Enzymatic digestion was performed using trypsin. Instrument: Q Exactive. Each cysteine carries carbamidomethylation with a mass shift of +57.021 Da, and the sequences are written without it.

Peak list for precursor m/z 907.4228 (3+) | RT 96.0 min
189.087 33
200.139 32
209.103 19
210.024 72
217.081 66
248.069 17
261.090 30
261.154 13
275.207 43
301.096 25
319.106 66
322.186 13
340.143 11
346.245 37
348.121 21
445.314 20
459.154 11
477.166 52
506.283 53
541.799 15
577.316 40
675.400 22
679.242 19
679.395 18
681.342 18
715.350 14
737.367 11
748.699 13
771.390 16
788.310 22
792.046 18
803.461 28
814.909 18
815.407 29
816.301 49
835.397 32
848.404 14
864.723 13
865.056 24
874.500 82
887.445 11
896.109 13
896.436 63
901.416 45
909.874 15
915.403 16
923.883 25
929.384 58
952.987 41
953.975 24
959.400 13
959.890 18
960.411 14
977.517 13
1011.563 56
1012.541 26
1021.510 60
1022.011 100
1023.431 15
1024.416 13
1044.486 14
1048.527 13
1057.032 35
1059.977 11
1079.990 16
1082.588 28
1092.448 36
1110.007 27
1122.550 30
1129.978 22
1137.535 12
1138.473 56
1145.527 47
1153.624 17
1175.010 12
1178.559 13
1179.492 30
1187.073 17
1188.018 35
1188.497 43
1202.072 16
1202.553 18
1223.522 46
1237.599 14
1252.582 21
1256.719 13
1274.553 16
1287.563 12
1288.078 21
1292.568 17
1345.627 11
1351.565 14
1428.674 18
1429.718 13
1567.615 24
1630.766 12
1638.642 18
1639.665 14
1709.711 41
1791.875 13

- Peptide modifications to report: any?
  No, nothing to report.

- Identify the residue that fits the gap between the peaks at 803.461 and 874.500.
  The two peaks differ by 71.039; this matches alanine (A), residue mass 71.037.

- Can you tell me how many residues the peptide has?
  Its length is 24 residues.

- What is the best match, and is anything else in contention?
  {"SEMEMAHLYSLCDAAHAQTEVAKK": "99%"}

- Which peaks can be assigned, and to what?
  1022.01 (y(18)(2+) M+1), 874.50 (y(8)), 217.08 (b(2)), 896.44 (y(16)(2+)), 1021.51 (y(18)(2+)), 929.38 (b(8)), 1011.56 (y(9)), 1138.47 (b(20)(2+)), 506.28 (y(9)(2+)), 477.17 (b(4)), 816.30 (b(7)), 1223.52 (b(22)(2+)), 901.42 (precursor-H2O(3+)), 275.21 (y(2)), 1709.71 (b(15)), 952.99 (y(17)(2+)), 577.32 (y(11)(2+)), 346.25 (y(3)), 1092.45 (b(9)), 1188.02 (b(21)(2+)), 1057.03 (y(19)(2+)), 189.09 (a(2)), 835.40 (y(22)(3+)), 200.14 (int AK), 1179.49 (b(10)), 261.09 (int EM), 1122.55 (y(20)(2+)), 815.41 (y(15)(2+) M+1), 1082.59 (y(10)), 803.46 (y(7)), 923.88 (b(16)(2+)), 1567.62 (b(13)), 1129.98 (b(20)-NH3(2+)), 788.31 (a(7)), 675.40 (y(6)), 348.12 (b(3)), 1252.58 (y(22)(2+)), 445.31 (y(4)), 209.10 (int AH), 679.24 (b(6)), 1638.64 (b(14)), 814.91 (y(15)(2+)), 1428.67 (y(13)), 1187.07 (y(21)(2+)), 1153.62 (y(11)), 1292.57 (b(11)), 1274.55 (b(11)-H2O), 771.39 (y(14)(2+)), 1023.43 (b(18)(2+)), 541.80 (y(10)(2+)), 1791.88 (y(16)), 1178.56 (y(21)-NH3(2+)), 959.40 (b(17)(2+)), 322.19 (int AHL), 1048.53 (y(19)-NH3(2+)), 1287.56 (b(23)(2+)), 887.45 (y(16)-H2O(2+)), 340.14 (int MAH), 459.15 (b(4)-H2O)